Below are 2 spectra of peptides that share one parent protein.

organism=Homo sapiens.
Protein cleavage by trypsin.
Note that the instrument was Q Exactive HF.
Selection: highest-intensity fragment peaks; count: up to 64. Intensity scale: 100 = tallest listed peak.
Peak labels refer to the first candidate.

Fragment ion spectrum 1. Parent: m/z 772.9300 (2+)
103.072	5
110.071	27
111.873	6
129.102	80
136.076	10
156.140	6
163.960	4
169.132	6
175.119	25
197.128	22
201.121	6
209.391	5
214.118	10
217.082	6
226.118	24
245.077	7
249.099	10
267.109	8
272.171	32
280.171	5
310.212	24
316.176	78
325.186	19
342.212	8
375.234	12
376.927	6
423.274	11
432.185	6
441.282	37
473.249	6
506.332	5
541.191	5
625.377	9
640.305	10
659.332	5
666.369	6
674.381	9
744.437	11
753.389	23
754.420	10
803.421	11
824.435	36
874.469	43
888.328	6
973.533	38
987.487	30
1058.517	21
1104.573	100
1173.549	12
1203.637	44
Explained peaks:
- 175.119: y1 +R
- 375.234: y3 +IS
- 674.381: y6 +ALD
- 803.421: y7 +E
- 874.469: y8 +A
- 973.533: y9 +V
- 1104.573: y10 +M
- 1203.637: y11 +V
- 666.369: y12++ +K
- 214.118: b2 +VN
- 342.212: b3 +K
- 441.282: b4 +V
- 325.186: b3-NH3
- 423.274: b4-H2O
Plausible peptides:
  VNKVMVAEALDISR (prob. 0.99)

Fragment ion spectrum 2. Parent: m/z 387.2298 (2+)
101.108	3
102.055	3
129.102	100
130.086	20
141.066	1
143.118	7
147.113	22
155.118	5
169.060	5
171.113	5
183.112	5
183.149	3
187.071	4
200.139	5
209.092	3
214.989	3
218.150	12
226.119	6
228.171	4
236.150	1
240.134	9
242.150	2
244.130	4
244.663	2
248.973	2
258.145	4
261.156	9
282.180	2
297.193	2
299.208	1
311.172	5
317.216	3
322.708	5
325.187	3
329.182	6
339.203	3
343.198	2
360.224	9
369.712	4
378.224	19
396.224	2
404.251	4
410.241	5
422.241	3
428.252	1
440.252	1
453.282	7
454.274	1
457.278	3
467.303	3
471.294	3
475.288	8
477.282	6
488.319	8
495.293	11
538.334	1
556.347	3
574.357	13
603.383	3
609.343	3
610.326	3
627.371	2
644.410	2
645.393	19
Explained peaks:
- 147.113: y1 +K
- 261.156: y2 +N
- 360.224: y3 +V
- 488.319: y4 +K
- 244.663: y4++
- 644.410: y6 +GV
- 322.708: y6++
- 187.071: b2 +EG
- 129.102: y1-H2O
- 130.086: y1-NH3
- 244.130: y2-NH3
- 343.198: y3-NH3
- 471.294: y4-NH3
- 236.150: y4-NH3++
- 169.060: b2-H2O
- 396.224: b4-H2O
- 495.293: b5-H2O
- 610.326: b6-NH3
- 102.055: a1
- 258.145: a3
- 378.224: p-H2O++
- 101.108: immonium K
Plausible peptides:
  EGVKVNK (prob. 0.99)

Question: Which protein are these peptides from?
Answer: Succinate--CoA ligase [GDP-forming] subunit beta, mitochondrial (SUCLG2, Q96I99).

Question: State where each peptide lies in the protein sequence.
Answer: EGVKVNK (133-139), VNKVMVAEALDISR (137-150).

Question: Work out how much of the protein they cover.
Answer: Of 432 residues, they cover 18 (4%).